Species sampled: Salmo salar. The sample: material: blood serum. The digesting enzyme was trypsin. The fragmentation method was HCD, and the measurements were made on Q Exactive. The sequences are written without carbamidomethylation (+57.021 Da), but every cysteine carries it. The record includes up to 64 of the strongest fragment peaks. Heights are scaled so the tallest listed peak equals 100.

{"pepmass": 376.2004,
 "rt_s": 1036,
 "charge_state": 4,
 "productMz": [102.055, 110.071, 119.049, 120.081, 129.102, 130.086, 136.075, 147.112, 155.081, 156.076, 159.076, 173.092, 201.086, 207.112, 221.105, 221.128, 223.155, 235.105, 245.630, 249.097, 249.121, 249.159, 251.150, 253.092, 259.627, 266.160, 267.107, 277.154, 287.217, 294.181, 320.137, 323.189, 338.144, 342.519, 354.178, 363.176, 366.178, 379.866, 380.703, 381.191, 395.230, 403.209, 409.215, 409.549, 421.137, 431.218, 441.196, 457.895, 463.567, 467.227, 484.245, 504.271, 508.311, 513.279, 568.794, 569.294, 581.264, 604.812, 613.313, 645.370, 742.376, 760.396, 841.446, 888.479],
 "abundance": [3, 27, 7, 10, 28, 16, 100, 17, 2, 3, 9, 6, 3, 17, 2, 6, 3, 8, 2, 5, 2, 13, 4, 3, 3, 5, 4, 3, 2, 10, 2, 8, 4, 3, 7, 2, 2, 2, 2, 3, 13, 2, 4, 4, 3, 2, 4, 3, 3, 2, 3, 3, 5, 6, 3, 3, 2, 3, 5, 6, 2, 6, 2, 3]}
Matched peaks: Y immonium (136.075), y1-H2O (129.102), H immonium (110.071), int YA-CO (207.112), y1 (147.112), y1-NH3 (130.086), y3 (395.230), a2 (249.159), F immonium (120.081), y2 (294.181), int YA (235.105), y5++ (323.189), y5 (645.370), int TF-CO (221.128), y8++ (513.279), y6 (760.396), int AE-CO (173.092), int HK (266.160), y4 (508.311), y10++ (613.313), int EH-H2O (249.097), int EH (267.107), y10+++ isotope (409.549), int AEH (338.144), int HI (251.150), y10+++ (409.215), y9-NH3++ (569.294), y11+++ (463.567), y8-H2O++ (504.271), int AE (201.086), b10++ (604.812), int DH (253.092), y8+++ (342.519), b2 (277.154), y7 (888.479), E immonium (102.055), y9-H2O++ (568.794), int HI-CO (223.155), int DHIT (467.227), y6++ (380.703), int DHI (366.178), b6 (742.376), int TF (249.121), int AEH-H2O (320.137)
Leading candidate: LYAEHKDHITFK (0.99)
Mass error: -0.0 ppm
Intensity explained: 85%
Cleavages seen: 10 of 11
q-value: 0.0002
Neutral mass: 1500.772 Da